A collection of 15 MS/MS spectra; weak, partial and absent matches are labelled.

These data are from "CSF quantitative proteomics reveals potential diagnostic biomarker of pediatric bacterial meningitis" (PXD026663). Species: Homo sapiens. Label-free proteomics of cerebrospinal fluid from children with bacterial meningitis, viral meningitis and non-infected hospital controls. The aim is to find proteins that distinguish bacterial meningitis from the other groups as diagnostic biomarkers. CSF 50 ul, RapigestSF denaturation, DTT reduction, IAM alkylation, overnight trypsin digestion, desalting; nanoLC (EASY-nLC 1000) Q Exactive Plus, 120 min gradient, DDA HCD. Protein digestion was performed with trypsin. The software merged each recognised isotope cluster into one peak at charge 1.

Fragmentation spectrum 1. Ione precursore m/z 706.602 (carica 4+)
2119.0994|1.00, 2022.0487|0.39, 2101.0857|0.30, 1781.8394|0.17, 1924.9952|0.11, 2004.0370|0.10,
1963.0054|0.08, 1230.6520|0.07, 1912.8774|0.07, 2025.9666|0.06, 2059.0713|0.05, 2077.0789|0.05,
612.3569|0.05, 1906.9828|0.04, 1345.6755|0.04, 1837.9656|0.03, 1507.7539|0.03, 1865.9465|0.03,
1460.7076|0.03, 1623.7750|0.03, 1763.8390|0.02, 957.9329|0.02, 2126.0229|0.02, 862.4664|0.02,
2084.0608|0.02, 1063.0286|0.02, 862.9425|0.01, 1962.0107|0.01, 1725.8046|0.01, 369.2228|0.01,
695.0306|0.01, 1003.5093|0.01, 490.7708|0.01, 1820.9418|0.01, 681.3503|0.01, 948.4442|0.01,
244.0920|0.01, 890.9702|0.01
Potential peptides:
1. AIQDGTIVLMGTYDDGATKLNDEARR, probability 90%
Peak identities:
* 1230.6520 = y11
* 1345.6755 = y12
* 1460.7076 = y13
* 1623.7750 = y14
* 1781.8394 = y16
* 1912.8774 = y17
* 2025.9666 = y18
* 1063.0286 = y19²⁺
* 1763.8390 = y16-H2O
* 681.3503 = b7-H2O

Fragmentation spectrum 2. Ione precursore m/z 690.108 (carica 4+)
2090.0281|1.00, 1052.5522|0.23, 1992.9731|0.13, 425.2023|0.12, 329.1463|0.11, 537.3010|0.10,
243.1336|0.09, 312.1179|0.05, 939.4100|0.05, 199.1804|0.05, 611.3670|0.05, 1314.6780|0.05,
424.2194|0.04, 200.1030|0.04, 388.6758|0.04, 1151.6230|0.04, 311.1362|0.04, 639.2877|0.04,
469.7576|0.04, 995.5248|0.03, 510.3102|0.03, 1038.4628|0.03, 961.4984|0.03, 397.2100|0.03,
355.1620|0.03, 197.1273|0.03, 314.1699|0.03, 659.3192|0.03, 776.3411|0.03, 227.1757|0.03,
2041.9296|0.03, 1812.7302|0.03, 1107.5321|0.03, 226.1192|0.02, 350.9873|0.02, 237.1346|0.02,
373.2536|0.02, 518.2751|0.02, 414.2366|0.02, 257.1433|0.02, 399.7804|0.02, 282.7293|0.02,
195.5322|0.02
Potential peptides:
1. QAELLLPGAEFHHYVGGPTETHVVR, probability 99%
Peak identities:
* 373.2536 = y3
* 510.3102 = y4
* 611.3670 = y5
* 469.7576 = y8²⁺
* 995.5248 = y9
* 1052.5522 = y10
* 1151.6230 = y11
* 1314.6780 = y12
* 1992.9731 = y18
* 2090.0281 = y19
* 200.1030 = b2
* 329.1463 = b3
* 311.1362 = b3-H2O
* 312.1179 = b3-NH3
* 424.2194 = b4-H2O
* 425.2023 = b4-NH3
* 537.3010 = b5-H2O
* 199.1804 = internal LL-CO
* 226.1192 = internal PGA
* 227.1757 = internal LL
* 237.1346 = internal HV
* 243.1336 = internal EL
* 314.1699 = internal AEL
* 355.1620 = internal PGAE
* 639.2877 = internal PGAEFH

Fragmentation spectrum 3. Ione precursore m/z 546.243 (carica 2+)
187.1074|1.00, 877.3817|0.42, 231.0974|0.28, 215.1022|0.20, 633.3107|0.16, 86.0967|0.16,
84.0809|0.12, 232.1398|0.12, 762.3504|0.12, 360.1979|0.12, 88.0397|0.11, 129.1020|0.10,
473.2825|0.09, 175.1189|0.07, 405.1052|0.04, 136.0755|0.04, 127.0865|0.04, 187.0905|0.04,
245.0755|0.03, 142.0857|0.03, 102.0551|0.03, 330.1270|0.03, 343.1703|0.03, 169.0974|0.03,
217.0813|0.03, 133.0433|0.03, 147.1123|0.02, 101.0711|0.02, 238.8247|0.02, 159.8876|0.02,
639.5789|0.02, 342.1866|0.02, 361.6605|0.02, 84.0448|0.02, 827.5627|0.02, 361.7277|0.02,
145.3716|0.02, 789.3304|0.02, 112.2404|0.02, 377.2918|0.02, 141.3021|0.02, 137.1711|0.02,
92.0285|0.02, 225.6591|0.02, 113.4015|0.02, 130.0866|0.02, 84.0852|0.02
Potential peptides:
1. DVDEC(+57.02)LQGR, probability 99%
Peak identities:
* 175.1189 = y1
* 232.1398 = y2
* 360.1979 = y3
* 473.2825 = y4
* 633.3107 = y5
* 762.3504 = y6
* 877.3817 = y7
* 215.1022 = b2
* 330.1270 = b3
* 342.1866 = y3-H2O
* 343.1703 = y3-NH3
* 88.0397 = a1
* 187.1074 = a2
* 217.0813 = internal DE-CO
* 245.0755 = internal DE
* 405.1052 = internal DEC(+57.02)
* 84.0448 = imm E-H2O
* 86.0967 = imm L/I
* 101.0711 = imm Q
* 102.0551 = imm E
* 133.0433 = imm C(cam)

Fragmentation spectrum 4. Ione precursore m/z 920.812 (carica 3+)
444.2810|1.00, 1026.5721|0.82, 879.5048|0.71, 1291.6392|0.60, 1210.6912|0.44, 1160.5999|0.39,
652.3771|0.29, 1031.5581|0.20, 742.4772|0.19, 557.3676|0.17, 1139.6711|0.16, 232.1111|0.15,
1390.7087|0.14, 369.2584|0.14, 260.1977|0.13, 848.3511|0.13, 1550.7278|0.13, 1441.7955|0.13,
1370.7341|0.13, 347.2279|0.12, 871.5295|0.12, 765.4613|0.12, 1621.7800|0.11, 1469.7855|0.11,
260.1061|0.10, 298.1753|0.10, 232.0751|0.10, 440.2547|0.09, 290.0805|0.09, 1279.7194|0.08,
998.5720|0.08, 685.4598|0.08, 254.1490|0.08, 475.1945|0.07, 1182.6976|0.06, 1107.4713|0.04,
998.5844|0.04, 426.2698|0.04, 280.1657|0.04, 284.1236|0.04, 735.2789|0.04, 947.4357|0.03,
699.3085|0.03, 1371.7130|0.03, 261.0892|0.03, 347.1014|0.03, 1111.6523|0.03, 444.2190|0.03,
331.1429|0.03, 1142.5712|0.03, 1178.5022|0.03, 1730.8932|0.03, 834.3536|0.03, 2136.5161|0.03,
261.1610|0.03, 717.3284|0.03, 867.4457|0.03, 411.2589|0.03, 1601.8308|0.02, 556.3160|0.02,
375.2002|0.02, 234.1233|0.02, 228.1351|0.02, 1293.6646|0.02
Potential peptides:
1. LVRPADINFLAC(+57.02)VMEC(+57.02)EGKLPSLK, probability 99%
Peak identities:
* 260.1977 = y2
* 347.2279 = y3
* 444.2810 = y4
* 557.3676 = y5
* 685.4598 = y6
* 742.4772 = y7
* 871.5295 = y8
* 1031.5581 = y9
* 1160.5999 = y10
* 1291.6392 = y11
* 1390.7087 = y12
* 1550.7278 = y13
* 1621.7800 = y14
* 369.2584 = b3
* 652.3771 = b6
* 765.4613 = b7
* 879.5048 = b8
* 440.2547 = b8²⁺
* 1026.5721 = b9
* 1139.6711 = b10
* 1210.6912 = b11
* 1370.7341 = b12
* 1469.7855 = b13
* 426.2698 = y4-H2O
* 1142.5712 = y10-H2O
* 998.5720 = a9
* 1182.6976 = a11
* 1441.7955 = a13
* 228.1351 = internal IN
* 232.0751 = internal AC(+57.02)
* 232.1111 = internal C(+57.02)V-CO
* 260.1061 = internal C(+57.02)V
* 261.0892 = internal ME
* 261.1610 = internal FL
* 280.1657 = internal LPS-H2O
* 284.1236 = internal PAD
* 290.0805 = internal EC(+57.02)
* 298.1753 = internal LPS
* 331.1429 = internal AC(+57.02)V
* 347.1014 = internal C(+57.02)EG
* 375.2002 = internal INF
* 411.2589 = internal LPSL
* 475.1945 = internal C(+57.02)EGK

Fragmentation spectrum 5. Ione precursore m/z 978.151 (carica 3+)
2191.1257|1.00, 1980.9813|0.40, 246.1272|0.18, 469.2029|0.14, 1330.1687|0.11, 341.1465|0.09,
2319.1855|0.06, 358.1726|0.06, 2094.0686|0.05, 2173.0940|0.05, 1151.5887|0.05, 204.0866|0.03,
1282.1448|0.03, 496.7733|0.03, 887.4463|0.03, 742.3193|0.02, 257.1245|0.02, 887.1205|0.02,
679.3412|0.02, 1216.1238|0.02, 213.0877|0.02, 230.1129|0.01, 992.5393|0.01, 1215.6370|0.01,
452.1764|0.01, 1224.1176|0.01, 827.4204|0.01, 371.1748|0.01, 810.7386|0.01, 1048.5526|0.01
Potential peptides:
1. C(+57.02)LPDQQPIPTETFQVADRHPEVAQR, probability 90%
Peak identities:
* 992.5393 = y8
* 496.7733 = y8²⁺
* 827.4204 = y14²⁺
* 1980.9813 = y17
* 2094.0686 = y18
* 2191.1257 = y19
* 2319.1855 = y20
* 1224.1176 = y21²⁺
* 1330.1687 = y23²⁺
* 371.1748 = b3
* 742.3193 = b6
* 1151.5887 = y20-NH3²⁺
* 246.1272 = a2
* 213.0877 = internal PD
* 257.1245 = internal QQ
* 341.1465 = internal PDQ
* 469.2029 = internal PDQQ
* 679.3412 = internal PDQQPI

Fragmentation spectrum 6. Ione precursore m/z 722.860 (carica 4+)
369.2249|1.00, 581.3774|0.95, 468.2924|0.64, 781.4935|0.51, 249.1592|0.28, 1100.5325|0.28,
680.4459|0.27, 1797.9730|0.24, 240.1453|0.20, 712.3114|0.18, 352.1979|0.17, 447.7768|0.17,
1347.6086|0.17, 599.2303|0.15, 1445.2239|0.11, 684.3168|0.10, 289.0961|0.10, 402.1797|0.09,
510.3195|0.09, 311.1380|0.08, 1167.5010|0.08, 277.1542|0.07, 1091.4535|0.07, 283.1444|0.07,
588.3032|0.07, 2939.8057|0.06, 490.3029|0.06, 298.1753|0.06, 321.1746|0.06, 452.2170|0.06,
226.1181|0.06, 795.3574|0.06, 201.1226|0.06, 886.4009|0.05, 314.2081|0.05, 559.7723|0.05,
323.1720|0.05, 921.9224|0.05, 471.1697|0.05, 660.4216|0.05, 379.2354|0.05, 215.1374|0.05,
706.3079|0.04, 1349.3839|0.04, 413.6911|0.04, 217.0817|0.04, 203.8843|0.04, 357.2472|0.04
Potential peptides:
1. YFC(+57.02)QLYTDPPQESYTTITVLVPPR, probability 90%
Peak identities:
* 369.2249 = y3
* 468.2924 = y4
* 581.3774 = y5
* 680.4459 = y6
* 781.4935 = y7
* 1797.9730 = y16
* 311.1380 = b2
* 471.1697 = b3
* 599.2303 = b4
* 712.3114 = b5
* 1091.4535 = b8
* 352.1979 = y3-NH3
* 283.1444 = a2
* 684.3168 = a5
* 201.1226 = internal TV
* 215.1374 = internal TI
* 217.0817 = internal TD
* 226.1181 = internal PQ
* 249.1592 = internal LY-CO
* 277.1542 = internal LY
* 289.0961 = internal C(+57.02)Q
* 314.2081 = internal ITV
* 323.1720 = internal PPQ
* 402.1797 = internal C(+57.02)QL
* 452.2170 = internal PPQE
* 706.3079 = internal PQESYT

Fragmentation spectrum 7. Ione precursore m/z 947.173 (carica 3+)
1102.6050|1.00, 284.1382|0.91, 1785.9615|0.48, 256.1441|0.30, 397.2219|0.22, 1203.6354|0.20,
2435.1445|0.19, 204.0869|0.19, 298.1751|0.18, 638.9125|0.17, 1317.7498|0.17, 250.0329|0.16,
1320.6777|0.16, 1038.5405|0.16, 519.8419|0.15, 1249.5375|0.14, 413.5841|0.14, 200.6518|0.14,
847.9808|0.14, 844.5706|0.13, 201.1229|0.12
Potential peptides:
1. SLPAPWLSMAPVSWITPGLKTTAVC(+57.02)R, probability 60%
2. none of these, probability 40%
Peak identities:
* 1102.6050 = y10
* 1785.9615 = y16
* 201.1229 = b2
* 298.1751 = b3
* 397.2219 = internal PWL

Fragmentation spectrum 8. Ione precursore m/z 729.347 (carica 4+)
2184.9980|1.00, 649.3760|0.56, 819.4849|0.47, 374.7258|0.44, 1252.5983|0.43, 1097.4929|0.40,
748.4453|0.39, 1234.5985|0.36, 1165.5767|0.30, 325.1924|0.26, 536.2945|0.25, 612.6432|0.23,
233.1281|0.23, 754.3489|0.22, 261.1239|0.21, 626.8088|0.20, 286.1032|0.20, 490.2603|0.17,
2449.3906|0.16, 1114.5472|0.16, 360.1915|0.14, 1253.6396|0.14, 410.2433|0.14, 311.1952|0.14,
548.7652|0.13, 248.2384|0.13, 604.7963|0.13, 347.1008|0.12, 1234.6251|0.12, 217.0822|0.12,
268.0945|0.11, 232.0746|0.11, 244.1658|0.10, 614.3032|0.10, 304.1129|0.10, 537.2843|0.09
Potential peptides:
1. ERHIIVAC(+57.02)EGSPYVPVHFDASVEDST, probability 90%
Peak identities:
* 536.2945 = b4
* 649.3760 = b5
* 325.1924 = b5²⁺
* 748.4453 = b6
* 374.7258 = b6²⁺
* 819.4849 = b7
* 410.2433 = b7²⁺
* 490.2603 = b8²⁺
* 1165.5767 = b10
* 1252.5983 = b11
* 626.8088 = b11²⁺
* 304.1129 = y3-H2O
* 1234.5985 = b11-H2O
* 232.0746 = internal AC(+57.02)
* 233.1281 = internal PY-CO
* 261.1239 = internal PY
* 347.1008 = internal C(+57.02)EG
* 360.1915 = internal PYV

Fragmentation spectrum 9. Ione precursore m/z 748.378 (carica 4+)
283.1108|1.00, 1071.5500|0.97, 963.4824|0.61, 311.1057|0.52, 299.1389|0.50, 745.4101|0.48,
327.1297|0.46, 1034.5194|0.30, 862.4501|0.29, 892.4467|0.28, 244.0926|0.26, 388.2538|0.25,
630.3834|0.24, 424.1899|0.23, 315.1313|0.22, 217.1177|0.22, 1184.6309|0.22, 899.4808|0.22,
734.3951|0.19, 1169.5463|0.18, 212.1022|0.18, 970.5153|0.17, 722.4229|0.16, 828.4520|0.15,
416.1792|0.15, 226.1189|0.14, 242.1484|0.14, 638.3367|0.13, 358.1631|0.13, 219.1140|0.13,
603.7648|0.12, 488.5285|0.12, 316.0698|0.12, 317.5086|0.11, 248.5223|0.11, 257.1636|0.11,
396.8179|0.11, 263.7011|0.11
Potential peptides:
1. ADQTVLTEDEKKELENLAAM(+15.99)DLELQK, probability 90%
Peak identities:
* 388.2538 = y3
* 630.3834 = y5
* 745.4101 = y6
* 892.4467 = y7
* 963.4824 = y8
* 1034.5194 = y9
* 315.1313 = b3
* 416.1792 = b4
* 257.1636 = y2-H2O
* 828.4520 = y7-CH4SO
* 899.4808 = y8-CH4SO
* 970.5153 = y9-CH4SO
* 358.1631 = internal DLE

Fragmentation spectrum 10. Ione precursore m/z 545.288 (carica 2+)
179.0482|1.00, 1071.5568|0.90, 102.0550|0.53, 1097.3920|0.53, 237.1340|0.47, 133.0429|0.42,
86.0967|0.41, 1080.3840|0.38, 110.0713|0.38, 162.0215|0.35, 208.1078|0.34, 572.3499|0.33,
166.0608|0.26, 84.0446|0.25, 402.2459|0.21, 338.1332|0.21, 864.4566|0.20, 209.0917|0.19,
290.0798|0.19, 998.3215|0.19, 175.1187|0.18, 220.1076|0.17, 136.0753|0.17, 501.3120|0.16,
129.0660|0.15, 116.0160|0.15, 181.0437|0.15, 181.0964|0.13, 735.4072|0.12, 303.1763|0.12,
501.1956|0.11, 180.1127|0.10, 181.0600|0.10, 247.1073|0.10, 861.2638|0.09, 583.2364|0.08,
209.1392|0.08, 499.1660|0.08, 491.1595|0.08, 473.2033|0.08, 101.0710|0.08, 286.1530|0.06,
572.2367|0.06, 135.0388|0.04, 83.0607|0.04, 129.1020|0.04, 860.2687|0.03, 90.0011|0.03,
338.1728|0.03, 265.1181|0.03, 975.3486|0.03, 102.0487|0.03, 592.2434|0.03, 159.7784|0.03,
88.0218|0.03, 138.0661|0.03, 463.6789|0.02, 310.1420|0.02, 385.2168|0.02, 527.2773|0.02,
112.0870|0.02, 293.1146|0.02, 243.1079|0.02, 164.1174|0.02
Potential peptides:
1. QPEYAVVQR, probability 99%
Peak identities:
* 175.1187 = y1
* 303.1763 = y2
* 402.2459 = y3
* 501.3120 = y4
* 572.3499 = y5
* 735.4072 = y6
* 864.4566 = y7
* 286.1530 = y2-NH3
* 385.2168 = y3-NH3
* 208.1078 = b2-H2O
* 209.0917 = b2-NH3
* 338.1332 = b3-NH3
* 501.1956 = b4-NH3
* 572.2367 = b5-NH3
* 101.0710 = a1
* 84.0446 = imm E-H2O
* 102.0550 = imm E
* 112.0870 = imm R-NH3
* 136.0753 = imm Y

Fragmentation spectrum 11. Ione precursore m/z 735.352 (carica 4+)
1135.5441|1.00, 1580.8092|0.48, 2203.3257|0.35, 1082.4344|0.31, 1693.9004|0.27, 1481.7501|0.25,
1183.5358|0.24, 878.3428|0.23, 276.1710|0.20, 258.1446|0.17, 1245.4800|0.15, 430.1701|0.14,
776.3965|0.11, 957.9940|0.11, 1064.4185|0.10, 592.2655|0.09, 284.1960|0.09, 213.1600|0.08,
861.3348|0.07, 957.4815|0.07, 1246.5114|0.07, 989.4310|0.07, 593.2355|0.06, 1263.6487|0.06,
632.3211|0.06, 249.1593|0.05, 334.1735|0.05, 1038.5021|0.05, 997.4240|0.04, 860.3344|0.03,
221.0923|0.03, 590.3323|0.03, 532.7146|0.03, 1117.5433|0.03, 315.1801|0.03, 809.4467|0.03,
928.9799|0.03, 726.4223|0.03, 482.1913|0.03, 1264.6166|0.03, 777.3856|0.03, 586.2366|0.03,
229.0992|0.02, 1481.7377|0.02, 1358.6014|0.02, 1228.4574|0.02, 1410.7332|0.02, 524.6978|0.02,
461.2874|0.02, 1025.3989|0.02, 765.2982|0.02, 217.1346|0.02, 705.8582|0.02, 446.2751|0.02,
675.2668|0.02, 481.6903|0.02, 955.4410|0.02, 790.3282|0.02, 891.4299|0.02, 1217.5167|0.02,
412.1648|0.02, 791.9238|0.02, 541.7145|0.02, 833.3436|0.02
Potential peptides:
1. EYHYGNNFGYIVAFKPFDGEEWKK, probability 99%
Peak identities:
* 461.2874 = y3
* 590.3323 = y4
* 776.3965 = y6
* 891.4299 = y7
* 1038.5021 = y8
* 1135.5441 = y9
* 1263.6487 = y10
* 632.3211 = y10²⁺
* 1410.7332 = y11
* 705.8582 = y11²⁺
* 1481.7377 = y12
* 1580.8092 = y13
* 1693.9004 = y14
* 928.9799 = y15²⁺
* 957.4815 = y16²⁺
* 430.1701 = b3
* 593.2355 = b4
* 878.3428 = b7
* 1025.3989 = b8
* 1082.4344 = b9
* 541.7145 = b9²⁺
* 1245.4800 = b10
* 1358.6014 = b11
* 1117.5433 = y9-H2O
* 412.1648 = b3-H2O
* 860.3344 = b7-H2O
* 1064.4185 = b9-H2O
* 532.7146 = b9-H2O²⁺
* 1228.4574 = b10-NH3
* 213.1600 = internal IV
* 221.0923 = internal YG
* 276.1710 = internal FK
* 284.1960 = internal IVA
* 315.1801 = internal WK
* 334.1735 = internal GYI
* 446.2751 = internal VAFK
* 675.2668 = internal PFDGEE

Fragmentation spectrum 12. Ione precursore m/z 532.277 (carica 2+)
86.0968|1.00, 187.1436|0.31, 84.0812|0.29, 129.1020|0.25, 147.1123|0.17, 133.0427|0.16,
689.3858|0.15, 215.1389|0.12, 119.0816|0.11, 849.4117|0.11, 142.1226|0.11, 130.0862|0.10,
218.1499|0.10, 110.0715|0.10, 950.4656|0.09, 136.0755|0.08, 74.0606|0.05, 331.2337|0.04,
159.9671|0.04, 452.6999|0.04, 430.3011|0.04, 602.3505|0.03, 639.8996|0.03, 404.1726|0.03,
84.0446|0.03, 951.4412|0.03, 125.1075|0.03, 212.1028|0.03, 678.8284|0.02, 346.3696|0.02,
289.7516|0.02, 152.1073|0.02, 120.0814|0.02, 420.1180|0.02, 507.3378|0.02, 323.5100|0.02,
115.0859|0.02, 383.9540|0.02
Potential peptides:
1. ITC(+57.02)SGDVLAK, probability 99%
Peak identities:
* 147.1123 = y1
* 218.1499 = y2
* 331.2337 = y3
* 430.3011 = y4
* 602.3505 = y6
* 689.3858 = y7
* 849.4117 = y8
* 950.4656 = y9
* 215.1389 = b2
* 129.1020 = y1-H2O
* 130.0862 = y1-NH3
* 187.1436 = a2
* 420.1180 = internal C(+57.02)SGD
* 74.0606 = imm T
* 84.0812 = imm K-NH3
* 86.0968 = imm L/I
* 133.0427 = imm C(cam)

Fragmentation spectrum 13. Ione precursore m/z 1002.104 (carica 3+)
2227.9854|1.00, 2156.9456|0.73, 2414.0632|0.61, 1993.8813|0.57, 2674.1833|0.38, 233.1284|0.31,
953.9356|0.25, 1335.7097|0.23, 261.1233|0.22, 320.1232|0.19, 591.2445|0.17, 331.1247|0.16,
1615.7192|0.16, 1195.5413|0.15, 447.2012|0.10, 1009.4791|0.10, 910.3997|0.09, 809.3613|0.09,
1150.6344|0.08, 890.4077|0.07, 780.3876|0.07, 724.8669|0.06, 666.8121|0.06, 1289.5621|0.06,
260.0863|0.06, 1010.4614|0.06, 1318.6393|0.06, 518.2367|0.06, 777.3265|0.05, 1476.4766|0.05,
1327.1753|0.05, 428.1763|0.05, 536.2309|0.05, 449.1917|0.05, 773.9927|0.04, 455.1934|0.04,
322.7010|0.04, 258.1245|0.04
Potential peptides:
1. ASGDPYWAYSGAYGPEHWVTSSVSC(+57.02)GGR, probability 99%
Peak identities:
* 449.1917 = y4
* 536.2309 = y5
* 809.3613 = y8
* 910.3997 = y9
* 1009.4791 = y10
* 1195.5413 = y11
* 666.8121 = y12²⁺
* 1615.7192 = y15
* 953.9356 = y18²⁺
* 1993.8813 = y19
* 2156.9456 = y20
* 2227.9854 = y21
* 2414.0632 = y22
* 2674.1833 = y24
* 331.1247 = b4
* 428.1763 = b5
* 591.2445 = b6
* 777.3265 = b7
* 447.2012 = y9-NH3²⁺
* 233.1284 = internal PY-CO
* 258.1245 = internal WA
* 260.0863 = internal SGD
* 261.1233 = internal PY
* 518.2367 = internal PYWA

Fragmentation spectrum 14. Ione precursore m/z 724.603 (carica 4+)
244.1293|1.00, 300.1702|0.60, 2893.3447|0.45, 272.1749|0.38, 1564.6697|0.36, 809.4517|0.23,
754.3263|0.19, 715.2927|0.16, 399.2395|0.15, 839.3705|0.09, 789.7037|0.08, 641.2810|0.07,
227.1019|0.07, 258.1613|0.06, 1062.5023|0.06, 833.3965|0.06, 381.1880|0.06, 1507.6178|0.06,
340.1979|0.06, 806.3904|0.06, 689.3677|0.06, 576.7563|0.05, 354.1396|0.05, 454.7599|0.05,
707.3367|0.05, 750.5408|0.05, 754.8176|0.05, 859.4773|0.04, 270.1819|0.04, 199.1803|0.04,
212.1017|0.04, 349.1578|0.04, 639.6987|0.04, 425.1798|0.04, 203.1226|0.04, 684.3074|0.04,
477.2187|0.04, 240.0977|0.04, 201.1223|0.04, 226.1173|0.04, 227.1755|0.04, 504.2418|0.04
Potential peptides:
1. LWVMPNHQVLLGPEEDQDHIYHPQ, probability 90%
Peak identities:
* 244.1293 = y2
* 381.1880 = y3
* 576.7563 = y9²⁺
* 641.2810 = y10²⁺
* 754.3263 = y12²⁺
* 1564.6697 = y13
* 839.3705 = y14²⁺
* 300.1702 = b2
* 399.2395 = b3
* 226.1173 = y2-H2O
* 227.1019 = y2-NH3
* 272.1749 = a2
* 199.1803 = internal LL-CO
* 212.1017 = internal PN
* 227.1755 = internal LL
* 477.2187 = internal PNHQ

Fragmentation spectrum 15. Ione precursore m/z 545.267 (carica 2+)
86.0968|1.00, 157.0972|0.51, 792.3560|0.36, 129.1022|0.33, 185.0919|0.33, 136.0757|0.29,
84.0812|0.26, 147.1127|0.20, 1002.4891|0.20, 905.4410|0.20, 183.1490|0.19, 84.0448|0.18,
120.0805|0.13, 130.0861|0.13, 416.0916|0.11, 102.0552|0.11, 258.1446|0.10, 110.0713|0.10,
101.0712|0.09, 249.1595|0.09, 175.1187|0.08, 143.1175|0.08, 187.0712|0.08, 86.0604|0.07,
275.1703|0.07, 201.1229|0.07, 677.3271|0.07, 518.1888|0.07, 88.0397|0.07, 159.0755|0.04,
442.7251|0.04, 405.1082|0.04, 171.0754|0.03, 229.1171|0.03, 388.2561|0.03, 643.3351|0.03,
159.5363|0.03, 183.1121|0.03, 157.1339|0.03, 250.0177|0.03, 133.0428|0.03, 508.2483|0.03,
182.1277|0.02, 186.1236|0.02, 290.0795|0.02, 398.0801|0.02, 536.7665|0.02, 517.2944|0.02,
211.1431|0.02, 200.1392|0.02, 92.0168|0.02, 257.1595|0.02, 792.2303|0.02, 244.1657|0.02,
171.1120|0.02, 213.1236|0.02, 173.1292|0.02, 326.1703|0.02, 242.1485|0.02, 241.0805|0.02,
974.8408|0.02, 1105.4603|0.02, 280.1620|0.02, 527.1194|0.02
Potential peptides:
1. SPIDC(+57.02)ELQK, probability 99%
Peak identities:
* 147.1127 = y1
* 275.1703 = y2
* 388.2561 = y3
* 517.2944 = y4
* 677.3271 = y5
* 792.3560 = y6
* 905.4410 = y7
* 1002.4891 = y8
* 185.0919 = b2
* 129.1022 = y1-H2O
* 130.0861 = y1-NH3
* 257.1595 = y2-H2O
* 258.1446 = y2-NH3
* 280.1620 = b3-H2O
* 157.0972 = a2
* 183.1490 = internal PI-CO
* 201.1229 = internal ID-CO
* 211.1431 = internal PI
* 229.1171 = internal ID
* 242.1485 = internal LQ
* 290.0795 = internal C(+57.02)E
* 326.1703 = internal PID
* 405.1082 = internal DC(+57.02)E
* 518.1888 = internal IDC(+57.02)E
* 84.0448 = imm E-H2O
* 84.0812 = imm K-NH3
* 86.0968 = imm L/I
* 88.0397 = imm D
* 101.0712 = imm Q
* 102.0552 = imm E
* 133.0428 = imm C(cam)